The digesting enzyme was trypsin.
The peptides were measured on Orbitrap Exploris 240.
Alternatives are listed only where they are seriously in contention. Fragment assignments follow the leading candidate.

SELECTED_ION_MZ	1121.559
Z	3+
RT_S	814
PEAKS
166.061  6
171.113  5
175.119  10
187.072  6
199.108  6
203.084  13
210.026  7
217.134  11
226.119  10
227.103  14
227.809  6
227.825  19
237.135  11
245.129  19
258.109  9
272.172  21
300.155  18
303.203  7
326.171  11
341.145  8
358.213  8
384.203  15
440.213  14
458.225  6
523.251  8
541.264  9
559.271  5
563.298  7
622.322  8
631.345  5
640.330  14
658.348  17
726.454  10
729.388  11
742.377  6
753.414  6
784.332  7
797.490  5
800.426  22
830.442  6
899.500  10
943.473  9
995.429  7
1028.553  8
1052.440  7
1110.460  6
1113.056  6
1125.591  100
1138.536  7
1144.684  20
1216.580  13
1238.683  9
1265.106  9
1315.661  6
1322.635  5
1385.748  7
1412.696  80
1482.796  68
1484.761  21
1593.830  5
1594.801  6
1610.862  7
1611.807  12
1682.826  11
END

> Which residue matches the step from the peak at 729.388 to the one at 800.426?
Spacing 71.038 -> alanine (A), residue mass 71.037.

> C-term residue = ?
The residue is arginine (R).

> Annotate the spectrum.
171.113 [VA internal]; 175.119 [y1]; 187.072 [b2]; 199.108 [PE-CO internal]; 217.134 [PF-CO internal]; 226.119 [QP internal]; 227.103 [PE internal]; 245.129 [PF internal]; 258.109 [b3]; 272.172 [y2]; 300.155 [EVA internal]; 326.171 [IDP internal]; 341.145 [b4-H2O]; 358.213 [PFL internal]; 440.213 [b5-H2O]; 458.225 [b5]; 541.264 [b6-H2O]; 559.271 [b6]; 563.298 [y11 2+]; 640.330 [b7-H2O]; 658.348 [b7]; 729.388 [y7]; 753.414 [b8-H2O]; 784.332 [PYMTYQ internal]; 800.426 [y8]; 899.500 [y9]; 1125.591 [y11]; 1238.683 [y12]; 1385.748 [y13]; 1482.796 [y14]; 1593.830 [y15-NH3]; 1610.862 [y15]

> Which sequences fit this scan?
GEATVTVIDPNPYMTYQPFLPEVAAGSIEPR
Reliability: near certain, 99%

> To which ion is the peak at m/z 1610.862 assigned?
That's y15 at m/z 1610.862, in other words the last 15 residues (QPFLPEVAAGSIEPR), charge 1+.

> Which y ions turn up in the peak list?
y1, y2, y7, y8, y9, y11, y12, y13, y14 and y15.

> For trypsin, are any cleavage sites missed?
The peptide contains none.

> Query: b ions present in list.
b2, b3, b5, b6 and b7.